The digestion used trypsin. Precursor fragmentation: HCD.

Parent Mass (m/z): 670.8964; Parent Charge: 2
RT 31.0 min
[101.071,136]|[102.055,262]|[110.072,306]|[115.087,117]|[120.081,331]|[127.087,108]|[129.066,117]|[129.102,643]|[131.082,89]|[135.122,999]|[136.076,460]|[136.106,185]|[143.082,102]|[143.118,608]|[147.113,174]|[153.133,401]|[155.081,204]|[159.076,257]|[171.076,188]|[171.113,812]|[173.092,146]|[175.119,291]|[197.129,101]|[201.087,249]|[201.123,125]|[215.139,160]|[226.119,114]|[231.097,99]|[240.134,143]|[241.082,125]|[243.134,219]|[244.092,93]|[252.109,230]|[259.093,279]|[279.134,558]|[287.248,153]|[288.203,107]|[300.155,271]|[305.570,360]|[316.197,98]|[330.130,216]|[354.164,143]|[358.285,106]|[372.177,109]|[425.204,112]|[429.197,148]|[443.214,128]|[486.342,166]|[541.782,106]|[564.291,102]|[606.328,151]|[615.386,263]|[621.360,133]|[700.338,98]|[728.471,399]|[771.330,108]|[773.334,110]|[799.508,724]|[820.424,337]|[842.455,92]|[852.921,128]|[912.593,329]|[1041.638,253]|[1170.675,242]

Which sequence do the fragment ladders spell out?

The neutral mass of the precursor (m/z 670.8964, 2+) is 1339.778 Da.

Stepping through the y ions from the C-terminus, beginning from water plus a proton (19.018):
y1 153.133: +134.115 = K(+6.02)
y2 287.248: +134.115 = K(+6.02)
y3 358.285: +71.037 = A
y4 486.342: +128.057 = Q
y5 615.386: +129.044 = E
y6 728.471: +113.085 = L/I
y7 799.508: +71.037 = A
y8 912.593: +113.085 = L/I
y9 1041.638: +129.045 = E
y10 1170.675: +129.037 = E
Delta (MH+ - last y): 170.11 = a gap consistent with A + V, or G + L/I

For the b series, read from the N-terminus and start from a proton (1.007):
b2 171.113: +170.106 = a gap consistent with A + V, or G + L/I
b3 300.155: +129.042 = E
b4 429.197: +129.042 = E

Putting the steps together: [gap 170.106]EELALEQAK(+6)K(+6). This is not a full sequence. I and L are not distinguished.

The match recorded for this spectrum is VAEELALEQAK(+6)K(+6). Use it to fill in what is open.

- VA: calculated 170.106, observed 170.106
Total: 1339.775 Da calculated, 1339.778 Da from the precursor.

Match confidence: almost certain, 99%
Peaks accounted for: y1-H2O (135.122) | b2 (171.113) | y7 (799.508) | a2 (143.118) | y1 (153.133) | y6 (728.471) | y8 (912.593) | b3 (300.155) | y5 (615.386) | immonium E (102.055) | y9 (1041.638) | y10 (1170.675) | int. AEE (330.130) | y1-NH3 (136.106) | y4 (486.342) | y2 (287.248) | b4 (429.197) | int. EEL-H2O (354.164) | immonium Q (101.071) | y11 2+ (621.360) | int. AEEL (443.214) | int. EEL (372.177) | y3 (358.285)